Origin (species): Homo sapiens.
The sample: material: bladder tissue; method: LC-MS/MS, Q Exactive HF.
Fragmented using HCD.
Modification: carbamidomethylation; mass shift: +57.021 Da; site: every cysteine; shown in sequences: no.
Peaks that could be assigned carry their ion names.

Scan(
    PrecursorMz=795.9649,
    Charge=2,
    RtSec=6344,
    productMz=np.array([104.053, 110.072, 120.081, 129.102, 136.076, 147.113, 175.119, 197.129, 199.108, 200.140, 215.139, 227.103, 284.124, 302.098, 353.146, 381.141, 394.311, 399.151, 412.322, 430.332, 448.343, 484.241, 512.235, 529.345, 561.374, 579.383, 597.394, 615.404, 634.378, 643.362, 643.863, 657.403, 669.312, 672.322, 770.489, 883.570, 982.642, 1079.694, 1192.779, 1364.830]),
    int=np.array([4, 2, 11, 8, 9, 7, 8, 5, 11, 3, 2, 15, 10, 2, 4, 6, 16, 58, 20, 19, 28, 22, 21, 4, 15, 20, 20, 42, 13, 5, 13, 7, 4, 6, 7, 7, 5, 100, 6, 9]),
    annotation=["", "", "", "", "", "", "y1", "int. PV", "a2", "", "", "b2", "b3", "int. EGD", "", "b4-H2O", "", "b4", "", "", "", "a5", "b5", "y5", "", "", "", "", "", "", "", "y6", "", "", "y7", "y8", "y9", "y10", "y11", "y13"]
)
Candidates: {"PEGDIPVLLQAVLAR": "confident"}
Mods: none
Elemental formula: C72H123N19O21
Precursor error: +0.7 ppm
Matched intensity: 53%
Source protein: Nipped-B-like protein (NIPBL, Q6KC79)
Position in protein: 88-102
Stretches of unproven order: P1-E2, A11-A14